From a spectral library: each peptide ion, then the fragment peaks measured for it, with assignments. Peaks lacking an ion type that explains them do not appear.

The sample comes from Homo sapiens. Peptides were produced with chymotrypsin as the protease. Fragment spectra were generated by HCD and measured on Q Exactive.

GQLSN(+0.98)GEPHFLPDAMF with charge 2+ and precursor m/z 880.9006
120.081 [10][immonium F] 158.092 [3][a2] 166.086 [15][y1] 169.061 [23][b2-NH3] 175.090 [4][AM-CO internal]
186.087 [100][b2] 201.123 [7][LS internal] 203.084 [6][AM internal] 213.087 [8][PD internal] 235.119 [5][PH internal]
284.123 [19][GEP internal] 297.127 [17][y2] 299.171 [20][b3] 369.176 [4][b4-NH3] 382.186 [4][PHF internal]
386.203 [6][b4] 389.130 [4][SN(+0.98)GE internal] 415.165 [8][PDAM internal] 495.272 [10][PHFL internal] 580.242 [20][y5]
693.321 [4][y6] 723.835 [3][b14-H2O^2] 732.844 [7][b14^2] 1068.473 [7][b10] 1074.506 [17][y9]
1153.563 [5][a11] 1181.557 [24][b11] 1260.561 [8][y11] 1393.631 [6][b13] 1444.617 [5][y13-H2O]
1462.632 [28][y13] 1464.670 [18][b14] 1575.716 [10][y14]
P(correct): 99%

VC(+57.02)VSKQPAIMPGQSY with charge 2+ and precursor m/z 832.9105
136.076 [3][immonium Y] 155.081 [4][PG internal] 182.082 [8][y1] 186.087 [3][GQ internal] 216.098 [3][QS internal]
232.111 [3][a2] 260.106 [19][b2] 269.113 [7][y2] 282.181 [5][PAI internal] 283.140 [42][PGQ internal]
359.174 [8][b3] 370.172 [22][PGQS internal] 379.160 [6][y3-H2O] 397.167 [4][y3] 413.223 [3][PAIM internal]
414.180 [7][MPGQ internal] 436.181 [3][y4-H2O] 446.207 [4][b4] 533.236 [9][y5-H2O] 534.222 [12][y5-NH3]
551.246 [100][y5] 574.301 [5][b5] 665.264 [3][y6-NH3] 682.286 [32][y6] 702.359 [23][b6]
870.450 [4][b8] 955.542 [2][a9] 963.459 [6][y9] 965.521 [3][b9-H2O] 983.534 [19][b9]
1086.583 [3][a10] 1096.571 [5][b10-H2O] 1114.574 [34][b10] 1306.639 [3][y12] 1307.646 [3][y12+i]
1405.724 [3][y13]
P(correct): 99%

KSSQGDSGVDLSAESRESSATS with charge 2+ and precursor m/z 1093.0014
198.124 [3][b2-H2O] 216.133 [4][b2] 303.165 [3][b3] 414.198 [6][b4-NH3] 431.224 [5][b4]
488.246 [3][b5] 585.264 [5][b6-H2O] 586.246 [5][b6-NH3] 603.273 [59][b6] 690.305 [7][b7]
737.344 [4][y7] 747.331 [3][b8] 802.879 [5][b16^2] 818.394 [4][a9] 824.373 [33][y8]
846.395 [17][b9] 867.399 [13][b17^2] 910.915 [11][b18^2] 943.414 [3][b10-H2O] 945.427 [4][b19-H2O^2]
953.419 [11][y9] 961.421 [56][b10] 980.952 [9][b20-H2O^2] 981.440 [7][b20-NH3^2] 985.427 [5][y20^2]
989.950 [29][b20^2] 1024.452 [17][y10] 1028.944 [9][y21^2] 1031.467 [12][b21-H2O^2] 1040.475 [38][b21^2]
1056.492 [4][b11-H2O] 1074.503 [15][b11] 1083.990 [100][p-H2O^2] 1111.486 [34][y11] 1161.539 [7][b12]
1224.569 [69][y12] 1232.584 [6][b13] 1339.597 [38][y13] 1361.619 [18][b14] 1495.687 [20][y15]
1564.699 [4][y16-H2O] 1582.718 [64][y16] 1697.744 [10][y17] 1754.771 [25][y18] 1865.794 [4][y19-NH3]
1882.828 [5][y19] 1969.840 [7][y20] 2056.905 [15][y21]
P(correct): 99%

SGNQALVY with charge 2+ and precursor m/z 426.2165
136.076 [68][immonium Y] 182.081 [100][y1] 259.103 [4][b3] 281.150 [9][y2] 387.162 [6][b4]
440.186 [4][b5-H2O] 441.171 [10][b5-NH3] 458.200 [13][b5] 553.270 [6][b6-H2O] 554.257 [9][b6-NH3]
571.282 [9][b6] 653.325 [3][b7-NH3]
P(correct): 98%

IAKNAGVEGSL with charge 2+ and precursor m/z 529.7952
132.102 [100][y1] 157.134 [40][a2] 185.129 [34][b2] 201.123 [27][y2-H2O] 219.134 [66][y2]
258.145 [24][y3-H2O] 276.155 [21][y3] 342.179 [17][NAGV internal] 498.300 [16][b5] 520.787 [16][p-H2O^2]
555.327 [15][b6] 654.394 [33][b7] 783.433 [21][b8] 840.460 [19][b9] 874.462 [39][y9]
927.487 [23][b10] 945.496 [34][y10]
P(correct): 99%

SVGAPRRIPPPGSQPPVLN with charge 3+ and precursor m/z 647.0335
133.061 [68][y1] 159.113 [5][a2] 187.108 [4][b2] 228.134 [2][y2-H2O] 229.118 [12][y2-NH3]
246.145 [35][y2] 294.181 [7][PPV internal] 407.266 [4][PPVL internal] 522.292 [5][y5-NH3] 539.319 [12][y5]
593.345 [2][b12^2] 627.857 [3][b13-H2O^2] 636.863 [6][b13^2] 691.891 [3][b14-H2O^2] 692.383 [3][b14-NH3^2]
700.891 [100][b14^2] 797.946 [4][b16^2] 820.476 [3][b8-NH3] 837.502 [3][b8] 838.968 [3][b17-NH3^2]
839.473 [3][y16-H2O^2] 847.478 [100][b17^2] 876.994 [2][y17^2] 904.020 [50][b18^2] 1383.746 [3][b14-NH3]
P(correct): 99%